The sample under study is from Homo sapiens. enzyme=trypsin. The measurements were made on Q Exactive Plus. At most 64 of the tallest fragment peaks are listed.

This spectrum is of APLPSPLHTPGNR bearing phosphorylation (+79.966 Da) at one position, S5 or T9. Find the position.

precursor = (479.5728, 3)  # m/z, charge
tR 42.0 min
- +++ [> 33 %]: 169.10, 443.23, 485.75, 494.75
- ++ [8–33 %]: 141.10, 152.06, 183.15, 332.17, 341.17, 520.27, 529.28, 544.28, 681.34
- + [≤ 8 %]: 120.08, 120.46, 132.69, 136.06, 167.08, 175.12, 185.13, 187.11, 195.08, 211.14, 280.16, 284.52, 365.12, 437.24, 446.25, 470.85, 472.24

Modification site S5, peptide APLPS(ph)PLHTPGNR. Localization to S5 is in line with y6++ at 341.17, y5 at 544.28 and y6 at 681.34; localization to T9 is not.

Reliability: 0.99
Interpreted peaks:
443.23 → y4
169.10 → b2
529.28 → y10-H3PO4++
183.15 → internal PL-CO
681.34 → y6
141.10 → a2
544.28 → y5
332.17 → y6-H2O++
341.17 → y6++
446.25 → y8++
175.12 → y1
211.14 → internal PL
437.24 → y8-H2O++